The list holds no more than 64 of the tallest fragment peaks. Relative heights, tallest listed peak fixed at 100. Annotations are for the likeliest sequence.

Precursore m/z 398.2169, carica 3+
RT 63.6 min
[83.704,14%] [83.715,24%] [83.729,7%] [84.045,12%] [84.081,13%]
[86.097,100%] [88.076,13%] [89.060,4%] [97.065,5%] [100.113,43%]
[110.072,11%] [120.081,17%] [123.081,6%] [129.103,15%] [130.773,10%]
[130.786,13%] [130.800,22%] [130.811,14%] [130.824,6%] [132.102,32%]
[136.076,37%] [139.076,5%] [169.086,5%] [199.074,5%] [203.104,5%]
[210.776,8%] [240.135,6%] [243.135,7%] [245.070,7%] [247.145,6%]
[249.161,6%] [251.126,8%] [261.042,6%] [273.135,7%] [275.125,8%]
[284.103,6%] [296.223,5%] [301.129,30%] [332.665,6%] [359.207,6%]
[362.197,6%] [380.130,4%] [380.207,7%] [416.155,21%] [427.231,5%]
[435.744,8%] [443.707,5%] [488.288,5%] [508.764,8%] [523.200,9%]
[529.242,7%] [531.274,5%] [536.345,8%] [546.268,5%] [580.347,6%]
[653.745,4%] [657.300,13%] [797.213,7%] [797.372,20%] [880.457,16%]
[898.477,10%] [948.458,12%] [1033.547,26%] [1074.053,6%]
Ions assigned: y1 (132.102), y4 (536.345), b2 (301.129), b3 (416.155), b4 (529.242), b5 (657.300), b7 (898.477), b8^2 (531.274), a2 (273.135), imm. Q-NH3 (84.045), imm. K-NH3 (84.081), imm. L/I (86.097), imm. H (110.072), imm. Y (136.076)
Potential peptides: {"YHDLQKLYL": "confident"}
Formula: C57H85N13O15
Calculated monoisotopic mass: 1191.6288 Da
Precursor error: +0.1 ppm
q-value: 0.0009
From protein: Relaxin receptor 1 (RXFP1, Q9HBX9)
Position in protein: 149-157

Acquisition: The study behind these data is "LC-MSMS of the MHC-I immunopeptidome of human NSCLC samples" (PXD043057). Organism(s): Homo sapiens. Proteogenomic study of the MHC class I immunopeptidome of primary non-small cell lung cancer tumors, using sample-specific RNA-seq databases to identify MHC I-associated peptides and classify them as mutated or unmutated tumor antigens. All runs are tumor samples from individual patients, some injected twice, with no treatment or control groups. Experimental condition: material: lung tumor tissue; clinical group: non-small cell lung carcinoma; extract: MHC class I immunoprecipitation (W6/32), eluted peptides. No protease digestion was performed before the peptides were measured. For these measurements the instrument was orbitrap.